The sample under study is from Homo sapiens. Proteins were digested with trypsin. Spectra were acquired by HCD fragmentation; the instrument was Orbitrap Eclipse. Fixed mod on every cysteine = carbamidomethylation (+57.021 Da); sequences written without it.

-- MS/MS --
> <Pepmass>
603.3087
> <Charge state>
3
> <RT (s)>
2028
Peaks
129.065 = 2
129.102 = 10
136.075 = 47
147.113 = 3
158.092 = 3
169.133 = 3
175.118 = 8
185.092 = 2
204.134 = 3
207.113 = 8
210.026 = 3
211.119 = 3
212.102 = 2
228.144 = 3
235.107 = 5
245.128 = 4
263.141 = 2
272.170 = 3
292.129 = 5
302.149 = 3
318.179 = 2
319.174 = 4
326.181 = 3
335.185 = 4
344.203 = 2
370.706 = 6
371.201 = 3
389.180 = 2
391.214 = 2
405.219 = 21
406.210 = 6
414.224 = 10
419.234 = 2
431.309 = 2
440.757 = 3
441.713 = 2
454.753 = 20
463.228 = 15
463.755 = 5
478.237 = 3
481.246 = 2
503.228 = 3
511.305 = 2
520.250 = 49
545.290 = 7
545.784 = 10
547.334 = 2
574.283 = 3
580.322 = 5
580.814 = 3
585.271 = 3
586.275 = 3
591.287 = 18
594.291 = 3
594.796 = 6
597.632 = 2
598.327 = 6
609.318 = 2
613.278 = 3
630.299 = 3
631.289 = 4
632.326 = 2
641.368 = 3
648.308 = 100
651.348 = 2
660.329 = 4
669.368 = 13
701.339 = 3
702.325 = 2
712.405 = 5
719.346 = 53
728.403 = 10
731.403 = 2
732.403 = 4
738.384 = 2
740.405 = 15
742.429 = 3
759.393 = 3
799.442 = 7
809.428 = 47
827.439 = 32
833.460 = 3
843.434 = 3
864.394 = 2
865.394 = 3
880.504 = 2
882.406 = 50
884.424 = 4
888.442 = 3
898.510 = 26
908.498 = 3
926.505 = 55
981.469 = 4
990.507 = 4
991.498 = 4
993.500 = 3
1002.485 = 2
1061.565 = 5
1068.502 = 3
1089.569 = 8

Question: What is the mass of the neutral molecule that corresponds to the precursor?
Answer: M = (m/z − 1.00728) × 3 = 1806.904 Da.

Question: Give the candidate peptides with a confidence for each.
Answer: ARPVSSAASVYAGAGGSGSR
ID confidence: high

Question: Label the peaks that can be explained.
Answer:
175.118,y1+
319.174,y3+
406.210,y4+
463.228,y5+
520.250,y6+
591.287,y7+
648.308,y8+
719.346,y9+
882.406,y10+
441.713,y10++
981.469,y11+
1068.502,y12+
228.144,b2+
511.305,b5+
598.327,b6+
669.368,b7+
335.185,b7++
740.405,b8+
370.706,b8++
827.439,b9+
414.224,b9++
926.505,b10+
463.755,b10++
1089.569,b11+
545.290,b11++
580.814,b12++
609.318,b13++
158.092,y1-NH3+
245.128,y2-NH3+
302.149,y3-NH3+
389.180,y4-NH3+
503.228,y6-NH3+
630.299,y8-H2O+
631.289,y8-NH3+
701.339,y9-H2O+
702.325,y9-NH3+
864.394,y10-H2O+
211.119,b2-NH3+
580.322,b6-H2O+
326.181,b7-H2O++
809.428,b9-H2O+
405.219,b9-H2O++
908.498,b10-H2O+
454.753,b10-H2O++
799.442,a9+
898.510,a10+
597.632,prec-NH3+++
129.065,internal-AG
207.113,internal-YA-CO
235.107,internal-YA
263.141,internal-VY
292.129,internal-YAG
136.075,immonium Y

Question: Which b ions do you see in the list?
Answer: b2, b5, b6, b7, b8, b9, b10, b11, b12 and b13.